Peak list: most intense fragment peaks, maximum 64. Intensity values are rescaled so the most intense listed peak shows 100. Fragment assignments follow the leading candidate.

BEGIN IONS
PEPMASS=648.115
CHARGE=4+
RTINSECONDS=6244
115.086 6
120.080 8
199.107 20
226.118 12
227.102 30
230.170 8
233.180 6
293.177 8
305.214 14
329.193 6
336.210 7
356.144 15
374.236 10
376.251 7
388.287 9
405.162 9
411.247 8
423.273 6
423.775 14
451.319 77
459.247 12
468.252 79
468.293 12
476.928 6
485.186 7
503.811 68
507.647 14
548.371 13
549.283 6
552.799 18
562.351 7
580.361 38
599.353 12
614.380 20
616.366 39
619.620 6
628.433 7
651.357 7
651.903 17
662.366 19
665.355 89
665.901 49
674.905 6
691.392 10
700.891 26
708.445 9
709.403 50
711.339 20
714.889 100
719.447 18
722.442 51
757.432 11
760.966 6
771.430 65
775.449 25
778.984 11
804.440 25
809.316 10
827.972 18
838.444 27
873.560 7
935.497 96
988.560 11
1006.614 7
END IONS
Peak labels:
b7²⁺	714.889
y5	935.497
b6²⁺	665.355
y5²⁺	468.252
y1	451.319
b4-H3PO4²⁺	503.811
b8²⁺	771.430
b8-H3PO4²⁺	722.442
y3	709.403
b7-H3PO4²⁺	665.901
b6-H3PO4²⁺	616.366
y2	580.361
internal-PE	227.102
y4	838.444
internal-PE-CO	199.107
b9²⁺	827.972
b4²⁺	552.799
internal-PEE	356.144
tag ion	305.214
internal-PQ	226.118
b3-H3PO4²⁺	468.293
y5-H2O²⁺	459.247
b9-H3PO4²⁺	778.984
y3-H2O	691.392
internal-PEEE	485.186
b4-H3PO4	1006.614
y2-H2O	562.351
Plausible peptides:
#1 (+304.21)-K(+304.21)ES(+79.97)APQVLLPEEEK(+304.21) (98%)
Elemental formula: C94[13C]21H193N20[15N]6O37P
Monoisotopic mass: 2588.4284 Da
Cleavages seen: 9 of 13
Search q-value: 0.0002
Residues whose order the peaks leave open: K1-A4, P5-Q6

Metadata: Sample details: fraction: 1. The digest was prepared with trypsin. These are HCD spectra.